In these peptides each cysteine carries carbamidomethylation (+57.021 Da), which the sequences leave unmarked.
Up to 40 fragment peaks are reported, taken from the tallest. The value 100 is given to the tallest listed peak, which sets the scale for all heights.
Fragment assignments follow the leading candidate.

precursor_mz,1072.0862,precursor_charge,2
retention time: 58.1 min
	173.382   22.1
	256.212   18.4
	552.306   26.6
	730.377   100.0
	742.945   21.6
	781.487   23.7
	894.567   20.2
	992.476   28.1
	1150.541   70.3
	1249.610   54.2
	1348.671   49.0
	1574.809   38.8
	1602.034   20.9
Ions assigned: 730.377 y6; 1150.541 y10; 1249.610 y11; 1348.671 y12; 992.476 y8; 552.306 b5-NH3; 894.567 b8
Leading candidate: LNELVLLVVSAFDPSLEQ(deam)R, probability 80%
Measured neutral mass: 2142.158 Da

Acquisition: The specimen is from Ferrimicrobium acidiphilum DSM 19497. Cleavage enzyme: trypsin. MS2 spectra: HCD, acquired on Orbitrap Fusion.